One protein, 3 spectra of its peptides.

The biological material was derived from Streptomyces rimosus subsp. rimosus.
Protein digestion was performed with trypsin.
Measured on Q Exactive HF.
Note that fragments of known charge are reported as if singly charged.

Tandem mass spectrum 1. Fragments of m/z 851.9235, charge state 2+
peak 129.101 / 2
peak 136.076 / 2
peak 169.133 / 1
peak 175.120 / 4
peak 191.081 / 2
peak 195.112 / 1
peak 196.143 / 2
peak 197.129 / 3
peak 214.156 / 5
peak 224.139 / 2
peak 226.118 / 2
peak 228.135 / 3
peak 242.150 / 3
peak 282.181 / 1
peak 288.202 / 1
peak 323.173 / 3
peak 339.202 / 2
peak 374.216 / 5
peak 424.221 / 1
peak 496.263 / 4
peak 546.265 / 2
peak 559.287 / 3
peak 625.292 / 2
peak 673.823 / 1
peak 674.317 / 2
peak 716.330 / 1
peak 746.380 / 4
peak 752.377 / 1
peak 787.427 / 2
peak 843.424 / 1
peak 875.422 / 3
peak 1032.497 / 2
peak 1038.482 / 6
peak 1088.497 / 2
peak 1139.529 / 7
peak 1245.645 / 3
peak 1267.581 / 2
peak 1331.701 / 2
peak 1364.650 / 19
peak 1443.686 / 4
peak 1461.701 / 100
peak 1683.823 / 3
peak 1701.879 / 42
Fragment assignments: [(175.120, "y1"), (374.216, "y3"), (546.265, "y5"), (746.380, "y7"), (875.422, "y8"), (1038.482, "y9"), (1139.529, "y10"), (1267.581, "y11"), (1364.650, "y12"), (1461.701, "y13"), (242.150, "b2"), (339.202, "b3"), (625.292, "y11-18^2+"), (673.823, "y12-18^2+"), (674.317, "y12-17^2+"), (1443.686, "y13-18"), (224.139, "b2-18"), (214.156, "a2"), (843.424, "precursor-17^2+"), (195.112, "internal-PP"), (226.118, "internal-PQ"), (323.173, "internal-PPQ"), (424.221, "internal-PPQT"), (716.330, "internal-PPQTYE"), (136.076, "immonium Y")]
Sequence: QLPPQTYESLGDQAR
Confidence: 99%
Alternative assignments: n/a

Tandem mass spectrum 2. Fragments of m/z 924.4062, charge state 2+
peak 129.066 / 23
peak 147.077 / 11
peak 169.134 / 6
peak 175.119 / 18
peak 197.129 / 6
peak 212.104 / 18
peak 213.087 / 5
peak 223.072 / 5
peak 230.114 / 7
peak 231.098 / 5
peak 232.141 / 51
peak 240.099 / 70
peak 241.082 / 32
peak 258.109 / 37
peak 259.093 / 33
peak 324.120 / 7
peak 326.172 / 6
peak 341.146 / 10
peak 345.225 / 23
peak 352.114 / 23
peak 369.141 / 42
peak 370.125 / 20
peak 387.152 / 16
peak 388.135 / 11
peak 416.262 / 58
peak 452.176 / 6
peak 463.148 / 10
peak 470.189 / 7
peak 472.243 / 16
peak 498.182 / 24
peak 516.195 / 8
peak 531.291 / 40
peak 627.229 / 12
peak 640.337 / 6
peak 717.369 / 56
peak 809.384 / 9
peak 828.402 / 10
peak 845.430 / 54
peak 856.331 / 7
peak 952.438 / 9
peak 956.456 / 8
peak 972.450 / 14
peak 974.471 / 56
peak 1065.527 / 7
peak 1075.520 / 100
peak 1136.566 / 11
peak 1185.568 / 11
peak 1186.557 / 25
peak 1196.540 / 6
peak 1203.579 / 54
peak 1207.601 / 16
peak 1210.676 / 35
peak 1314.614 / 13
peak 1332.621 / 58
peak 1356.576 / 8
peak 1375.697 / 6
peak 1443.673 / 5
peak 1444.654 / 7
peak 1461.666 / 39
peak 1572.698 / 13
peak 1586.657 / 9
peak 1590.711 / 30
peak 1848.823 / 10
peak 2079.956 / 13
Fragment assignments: [(175.119, "y1"), (232.141, "y2"), (345.225, "y3"), (416.262, "y4"), (531.291, "y5"), (717.369, "y6"), (845.430, "y7"), (974.471, "y8"), (1075.520, "y9"), (1203.579, "y10"), (1332.621, "y11"), (1461.666, "y12"), (1590.711, "y13"), (258.109, "b2"), (387.152, "b3"), (516.195, "b4"), (828.402, "y7-17"), (956.456, "y8-18"), (1185.568, "y10-18"), (1186.557, "y10-17"), (1314.614, "y11-18"), (1572.698, "y13-18"), (240.099, "b2-18"), (241.082, "b2-17"), (369.141, "b3-18"), (370.125, "b3-17"), (498.182, "b4-18"), (627.229, "b5-18"), (856.331, "b7-18"), (230.114, "a2"), (213.087, "internal-TE-18"), (231.098, "internal-TE"), (259.093, "internal-EE"), (388.135, "internal-EEE")]
Sequence: EQEEEQTEQWDALGR
Confidence: 99%
Alternative assignments: n/a

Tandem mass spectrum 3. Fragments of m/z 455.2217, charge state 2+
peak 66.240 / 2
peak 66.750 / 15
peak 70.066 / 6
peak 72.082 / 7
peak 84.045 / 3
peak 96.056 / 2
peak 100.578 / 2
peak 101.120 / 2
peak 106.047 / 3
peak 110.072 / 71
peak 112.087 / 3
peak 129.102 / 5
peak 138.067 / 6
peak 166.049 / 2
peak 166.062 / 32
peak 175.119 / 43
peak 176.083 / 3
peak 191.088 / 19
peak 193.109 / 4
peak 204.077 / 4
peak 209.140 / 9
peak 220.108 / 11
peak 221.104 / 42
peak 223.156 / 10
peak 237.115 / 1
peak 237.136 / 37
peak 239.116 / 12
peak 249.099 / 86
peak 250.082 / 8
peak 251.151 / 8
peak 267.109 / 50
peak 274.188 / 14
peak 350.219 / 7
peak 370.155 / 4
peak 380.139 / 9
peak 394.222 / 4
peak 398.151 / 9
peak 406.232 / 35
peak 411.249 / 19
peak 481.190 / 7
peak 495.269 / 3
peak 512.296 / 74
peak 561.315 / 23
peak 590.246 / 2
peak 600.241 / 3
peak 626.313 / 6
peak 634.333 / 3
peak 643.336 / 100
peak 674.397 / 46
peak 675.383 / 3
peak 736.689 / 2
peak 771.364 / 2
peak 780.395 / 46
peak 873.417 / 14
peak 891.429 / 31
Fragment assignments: [(175.119, "y1"), (274.188, "y2"), (411.249, "y3"), (512.296, "y4"), (643.336, "y5"), (780.395, "y6"), (267.109, "b2"), (398.151, "b3"), (394.222, "y3-17"), (495.269, "y4-17"), (626.313, "y5-17"), (249.099, "b2-18"), (380.139, "b3-18"), (481.190, "b4-18"), (239.116, "a2"), (370.155, "a3"), (209.140, "internal-HV-28"), (237.136, "internal-HV"), (72.082, "immonium V"), (84.045, "immonium E-18"), (110.072, "immonium H"), (112.087, "immonium R-17")]
Sequence: EHMTHVR
Confidence: 99%
Alternative assignments: n/a

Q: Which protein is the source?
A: Cellulose-binding protein (SRIMR7_24525, A0ABY3Z595).

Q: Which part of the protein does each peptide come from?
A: QLPPQTYESLGDQAR (64-78), EQEEEQTEQWDALGR (178-192), EHMTHVR (275-281).

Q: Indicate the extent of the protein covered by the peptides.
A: 37 of 384 residues; coverage 10%.